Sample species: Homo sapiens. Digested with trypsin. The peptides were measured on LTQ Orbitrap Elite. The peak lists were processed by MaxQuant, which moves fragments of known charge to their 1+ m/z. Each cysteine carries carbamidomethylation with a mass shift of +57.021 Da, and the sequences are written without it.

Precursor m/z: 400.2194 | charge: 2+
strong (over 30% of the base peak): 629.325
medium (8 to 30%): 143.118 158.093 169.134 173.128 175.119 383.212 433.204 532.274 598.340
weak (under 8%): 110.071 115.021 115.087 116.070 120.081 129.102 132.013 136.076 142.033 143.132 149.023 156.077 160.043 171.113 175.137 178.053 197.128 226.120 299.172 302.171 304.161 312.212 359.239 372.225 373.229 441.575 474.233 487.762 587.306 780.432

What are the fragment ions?
y1 +R at 175.119 | y2 +E at 304.161 | y3 +E at 433.204 | y4 +V at 532.274 | y5 +P at 629.325 | b2 +AV at 171.113 | y1-NH3 at 158.093 | a2 at 143.118 | int VP-CO at 169.134 | int VP at 197.128

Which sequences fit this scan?
AVPVEER
Chance of being right: 99%
Could also be: none in contention

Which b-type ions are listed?
b2.

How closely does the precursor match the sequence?
The m/z calculates to 400.2191, so the error is +0.8 ppm.

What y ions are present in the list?
y1, y2, y3, y4 and y5.

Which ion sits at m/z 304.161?
m/z 304.161, ion y2, the last 2 residues (ER), charge 1+.